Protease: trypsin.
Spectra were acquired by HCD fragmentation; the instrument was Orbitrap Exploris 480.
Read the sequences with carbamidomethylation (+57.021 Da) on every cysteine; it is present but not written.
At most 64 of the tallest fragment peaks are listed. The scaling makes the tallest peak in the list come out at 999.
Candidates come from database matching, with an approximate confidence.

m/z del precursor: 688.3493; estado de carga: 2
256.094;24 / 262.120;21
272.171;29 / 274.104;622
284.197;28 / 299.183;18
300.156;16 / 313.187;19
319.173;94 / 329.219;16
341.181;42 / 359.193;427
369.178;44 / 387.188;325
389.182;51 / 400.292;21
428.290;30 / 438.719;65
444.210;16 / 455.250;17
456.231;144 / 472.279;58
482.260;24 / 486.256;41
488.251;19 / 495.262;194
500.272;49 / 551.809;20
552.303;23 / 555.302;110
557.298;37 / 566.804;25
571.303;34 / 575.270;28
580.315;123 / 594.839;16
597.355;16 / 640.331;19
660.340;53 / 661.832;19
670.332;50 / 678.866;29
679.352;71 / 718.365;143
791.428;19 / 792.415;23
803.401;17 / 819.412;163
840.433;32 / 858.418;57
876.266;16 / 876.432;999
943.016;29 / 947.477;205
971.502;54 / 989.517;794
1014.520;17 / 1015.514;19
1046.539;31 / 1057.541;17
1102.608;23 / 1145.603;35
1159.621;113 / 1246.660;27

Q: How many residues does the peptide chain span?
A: A total of 13 residues.

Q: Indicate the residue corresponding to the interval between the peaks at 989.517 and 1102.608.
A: Here the gap is 113.091, a match for leucine or isoleucine (L/I) with its residue mass of 113.084.

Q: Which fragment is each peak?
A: 319.17 (y3 +SGR), 456.23 (y4 +H), 555.30 (y5 +V), 718.37 (y6 +Y), 819.41 (y7 +T), 876.43 (y8 +G), 438.72 (y8^2), 989.52 (y9 +I), 495.26 (y9^2), 1102.61 (y10 +I), 551.81 (y10^2), 1159.62 (y11 +G), 580.32 (y11^2), 274.10 (b3 +SEG), 387.19 (b4 +I), 500.27 (b5 +I), 557.30 (b6 +G), 1057.54 (b10), 858.42 (y8-H2O), 971.50 (y9-H2O), 486.26 (y9-H2O^2), 256.09 (b3-H2O), 369.18 (b4-H2O), 482.26 (b5-H2O), 640.33 (b7-H2O), 803.40 (b8-H2O), 359.19 (a4), 472.28 (a5), 679.35 (parent-H2O^2), 284.20 (GII internal), 300.16 (EGI internal)

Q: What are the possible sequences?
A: SEGIIGTYVHSGR
Confidence: confident, 99%

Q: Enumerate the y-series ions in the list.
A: y3, y4, y5, y6, y7, y8, y9, y10 and y11.

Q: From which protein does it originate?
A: Elongation factor Ts (tsf, Q1D1I0), residues 58 to 70.